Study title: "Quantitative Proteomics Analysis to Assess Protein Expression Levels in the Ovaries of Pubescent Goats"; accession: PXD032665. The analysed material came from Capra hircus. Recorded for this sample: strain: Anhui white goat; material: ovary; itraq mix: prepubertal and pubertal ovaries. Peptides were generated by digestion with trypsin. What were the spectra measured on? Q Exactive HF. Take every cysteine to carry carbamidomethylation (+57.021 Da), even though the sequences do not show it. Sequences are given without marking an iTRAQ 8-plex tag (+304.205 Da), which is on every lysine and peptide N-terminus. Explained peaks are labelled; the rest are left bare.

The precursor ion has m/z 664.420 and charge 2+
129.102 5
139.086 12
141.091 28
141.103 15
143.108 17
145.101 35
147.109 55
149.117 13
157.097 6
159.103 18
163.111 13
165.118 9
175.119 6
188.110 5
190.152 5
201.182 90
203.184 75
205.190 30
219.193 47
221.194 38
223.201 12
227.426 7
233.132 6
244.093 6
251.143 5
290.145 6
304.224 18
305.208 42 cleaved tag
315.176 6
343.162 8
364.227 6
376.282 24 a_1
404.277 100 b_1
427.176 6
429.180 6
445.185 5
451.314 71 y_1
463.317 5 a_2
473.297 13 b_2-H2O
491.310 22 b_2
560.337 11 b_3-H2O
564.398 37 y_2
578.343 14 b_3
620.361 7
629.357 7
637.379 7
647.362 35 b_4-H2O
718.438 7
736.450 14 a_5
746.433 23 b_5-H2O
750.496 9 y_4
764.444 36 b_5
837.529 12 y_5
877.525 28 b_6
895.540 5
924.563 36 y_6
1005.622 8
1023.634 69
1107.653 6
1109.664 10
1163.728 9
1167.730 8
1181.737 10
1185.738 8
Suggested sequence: VSSSVLK, probable
PTMs: only the fixed ones; Elemental formula: C45[13C]14H106N14[15N]2O17; Theoretical neutral mass: 1326.8332 Da; Backbone bonds with an ion: 5 of 6; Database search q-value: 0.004; Observed mass: 1326.825 Da